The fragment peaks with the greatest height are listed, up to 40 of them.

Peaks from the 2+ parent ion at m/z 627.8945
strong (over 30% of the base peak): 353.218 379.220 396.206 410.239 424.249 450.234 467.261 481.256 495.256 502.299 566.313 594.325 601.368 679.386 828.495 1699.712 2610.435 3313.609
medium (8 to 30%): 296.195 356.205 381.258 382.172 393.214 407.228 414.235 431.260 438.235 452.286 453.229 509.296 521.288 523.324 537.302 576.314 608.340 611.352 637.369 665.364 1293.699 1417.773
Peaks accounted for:
828.495,y9
601.368,y6
502.299,y5
523.324,b6-18
431.260,y4
414.235,y4-17
296.195,b3-18
Top hit: VITIGGIVANVAK
Est. probability: 90%
PTMs: none | Molecular formula: C57H103N15O16 | Calculated monoisotopic mass: 1253.7707 Da | Precursor error: +3.0 ppm | Matched intensity: 20% | Neutral mass: 1253.774 Da

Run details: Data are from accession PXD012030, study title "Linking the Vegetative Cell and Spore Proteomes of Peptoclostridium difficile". The analysed material came from Clostridioides difficile 630. Bead-beating lysis, reduction/alkylation, Lys-C/trypsin digestion, C18 desalting, ZIC-HILIC fractionation into 10 fractions; nanoLC C18 (120 min gradient) on Apex Ultra 7 T FT-ICR, data-dependent MS/MS; 15N metabolic labelling of vegetative cells. Proteins were proteolysed with trypsin.